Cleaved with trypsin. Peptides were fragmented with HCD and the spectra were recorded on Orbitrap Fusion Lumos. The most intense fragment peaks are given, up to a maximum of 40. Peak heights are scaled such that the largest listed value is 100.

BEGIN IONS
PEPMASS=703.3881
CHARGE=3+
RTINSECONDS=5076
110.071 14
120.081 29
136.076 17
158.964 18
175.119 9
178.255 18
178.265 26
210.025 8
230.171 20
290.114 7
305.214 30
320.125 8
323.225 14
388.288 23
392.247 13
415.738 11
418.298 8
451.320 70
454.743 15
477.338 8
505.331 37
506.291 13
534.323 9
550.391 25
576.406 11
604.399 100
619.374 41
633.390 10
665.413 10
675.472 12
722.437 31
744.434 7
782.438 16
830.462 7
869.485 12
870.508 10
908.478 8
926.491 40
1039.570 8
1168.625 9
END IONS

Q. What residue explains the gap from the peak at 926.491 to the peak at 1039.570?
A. The separation is 113.079, consistent with leucine or isoleucine (L/I) at residue mass 113.084.

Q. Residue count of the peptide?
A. 14 residues.

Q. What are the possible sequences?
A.
  [TMTpro]-NSIYSGLEAFGDVK[TMTpro], near certain

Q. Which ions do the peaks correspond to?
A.
mz,ion
120.081,imm F
136.076,imm Y
305.214,cleaved tag
320.125,internal-FGD
451.320,y1
506.291,b2
550.391,y2
619.374,b3
665.413,y3
722.437,y4
782.438,b4
869.485,b5
908.478,b6-18
926.491,b6
1039.570,b7
1168.625,b8

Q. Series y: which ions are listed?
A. y1, y2, y3 and y4.

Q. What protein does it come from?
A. Hydroxymethylglutaryl-CoA synthase, cytoplasmic (Hmgcs1, Q8JZK9), residues 292 to 305.

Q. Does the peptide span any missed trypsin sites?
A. Zero missed sites.

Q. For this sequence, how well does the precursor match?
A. The deviation from the calculated m/z of 703.3888 is -1.0 ppm.